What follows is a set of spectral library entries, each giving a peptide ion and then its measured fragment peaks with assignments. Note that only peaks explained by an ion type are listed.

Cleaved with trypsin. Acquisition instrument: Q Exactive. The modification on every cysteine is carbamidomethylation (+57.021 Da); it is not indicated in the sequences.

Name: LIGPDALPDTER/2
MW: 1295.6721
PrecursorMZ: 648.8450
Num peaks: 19
127.087 12 int GP-CO
155.081 7 int GP
175.119 11 y1
185.092 2 int PD-CO
199.181 38 a2
213.087 11 int PD
227.175 6 b2
270.108 19 int GPD
284.124 13 int PDA
341.147 13 int GPDA
405.208 24 y3
507.252 3 y9^2+
600.261 9 y5-NH3
617.289 100 y5
730.372 27 y6
801.411 35 y7
916.427 13 y8
1013.479 5 y9
1070.512 60 y10
Probability: 99%

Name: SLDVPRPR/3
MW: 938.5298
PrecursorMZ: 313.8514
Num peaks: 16
112.088 6 imm. R-NH3
173.129 100 a2
175.120 19 y1
201.124 6 b2
229.118 4 int LD
254.162 13 y2-H2O
254.653 20 y4-NH3^2+
255.146 11 y2-NH3
272.172 22 y2
411.246 4 y3-NH3
508.301 54 y4-NH3
525.327 78 y4
624.395 95 y5
722.391 11 y6-NH3
739.424 56 y6
852.501 9 y7
Probability: 99%